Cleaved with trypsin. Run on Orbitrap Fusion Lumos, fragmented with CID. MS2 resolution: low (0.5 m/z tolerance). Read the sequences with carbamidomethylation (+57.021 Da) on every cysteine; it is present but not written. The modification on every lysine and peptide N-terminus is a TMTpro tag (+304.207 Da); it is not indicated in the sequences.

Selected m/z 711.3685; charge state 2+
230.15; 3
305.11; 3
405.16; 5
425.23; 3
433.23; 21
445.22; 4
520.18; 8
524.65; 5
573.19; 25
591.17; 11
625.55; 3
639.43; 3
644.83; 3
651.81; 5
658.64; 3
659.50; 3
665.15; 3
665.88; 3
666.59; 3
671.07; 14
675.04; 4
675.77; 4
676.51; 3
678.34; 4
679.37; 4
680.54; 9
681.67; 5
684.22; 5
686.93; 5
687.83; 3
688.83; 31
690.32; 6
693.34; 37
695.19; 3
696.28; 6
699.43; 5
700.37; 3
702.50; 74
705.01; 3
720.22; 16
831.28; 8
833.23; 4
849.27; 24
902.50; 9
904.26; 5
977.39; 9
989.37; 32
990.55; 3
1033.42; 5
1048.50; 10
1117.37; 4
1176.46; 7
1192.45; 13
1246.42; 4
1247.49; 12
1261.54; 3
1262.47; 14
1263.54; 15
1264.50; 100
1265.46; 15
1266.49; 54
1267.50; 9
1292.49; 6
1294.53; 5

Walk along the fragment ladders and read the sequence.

Neutral precursor mass: 1420.722 Da, from m/z 711.3685 at charge 2+.

From the C-terminus, the y series, with water plus one proton (19.018) as its origin:
y? 445.22: +426.20 = unidentified residues
y? 831.28: +386.06 = unidentified residues
y? 902.50: +71.22 = A
y? 989.37: +86.87 = S
Spacing between the final y ion and MH+: 432.36 = Q with the terminal +304.21

b ions read from the N-terminal end; the starting point is a proton (1.007):
b1 433.23: +432.22 = Q with the terminal +304.21
b2 520.18: +86.95 = S
b3 591.17: +70.99 = A
b4 720.22: +129.05 = E
b5 849.27: +129.05 = E
b6 977.39: +128.12 = Q
b7 1048.50: +71.11 = A
b8 1176.46: +127.96 = Q
b9 1247.49: +71.03 = A
Between the last b ion and the whole peptide (MH+ - H2O): 156.23 = R

The matched peptide reads QSAEEQAQAR and has a calculated mass of 1420.723 Da.

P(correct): 0.99
Matched peaks:
405.16,a1
433.23,b1
445.22,y4
520.18,b2
573.19,y5 or b3-H2O
591.17,b3
684.22,y6-H2O
702.50,precursor-H2O 2+
720.22,b4
831.28,y7
849.27,b5
902.50,y8
977.39,b6
989.37,y9
990.55,y9 13C
1048.50,b7
1176.46,b8
1247.49,b9